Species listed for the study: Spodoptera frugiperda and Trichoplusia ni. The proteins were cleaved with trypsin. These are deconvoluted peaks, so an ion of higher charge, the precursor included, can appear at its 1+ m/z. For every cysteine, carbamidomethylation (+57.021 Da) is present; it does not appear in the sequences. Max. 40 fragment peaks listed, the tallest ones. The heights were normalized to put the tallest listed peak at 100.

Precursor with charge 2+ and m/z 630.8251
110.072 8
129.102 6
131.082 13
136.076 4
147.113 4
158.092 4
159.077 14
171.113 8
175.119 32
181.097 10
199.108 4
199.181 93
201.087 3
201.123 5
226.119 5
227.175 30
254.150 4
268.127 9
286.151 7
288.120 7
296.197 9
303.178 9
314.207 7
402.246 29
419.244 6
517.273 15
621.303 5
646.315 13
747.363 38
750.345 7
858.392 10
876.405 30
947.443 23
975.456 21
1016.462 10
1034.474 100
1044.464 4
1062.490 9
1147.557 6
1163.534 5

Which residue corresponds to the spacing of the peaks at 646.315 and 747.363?
Gap: 101.048 | Match: threonine (T) | Residue mass: 101.048

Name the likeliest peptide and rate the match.
* LLSAETEDVQR [99%]

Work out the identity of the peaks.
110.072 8 unassigned
129.102 6 unassigned
131.082 13 internal-SA-CO
136.076 4 unassigned
147.113 4 unassigned
158.092 4 y1-NH3
159.077 14 internal-SA
171.113 8 unassigned
175.119 32 y1
181.097 10 unassigned
199.108 4 unassigned
199.181 93 a2
201.087 3 internal-AE
201.123 5 internal-LS
226.119 5 unassigned
227.175 30 b2
254.150 4 unassigned
268.127 9 unassigned
286.151 7 y2-NH3
288.120 7 internal-SAE
296.197 9 b3-H2O
303.178 9 y2
314.207 7 b3
402.246 29 y3
419.244 6 unassigned
517.273 15 y4
621.303 5 unassigned
646.315 13 y5
747.363 38 y6
750.345 7 unassigned
858.392 10 y7-H2O
876.405 30 y7
947.443 23 y8
975.456 21 unassigned
1016.462 10 y9-H2O
1034.474 100 y9
1044.464 4 unassigned
1062.490 9 unassigned
1147.557 6 y10
1163.534 5 unassigned

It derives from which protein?
Palmitoyltransferase (SFRICE_003200, A0A2H1VJ06, Spodoptera frugiperda), residues 107 to 117 (shared; other genes: 1).

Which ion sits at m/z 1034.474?
The signal at m/z 1034.474 is annotated y9: the last 9 residues (SAETEDVQR), charge 1+.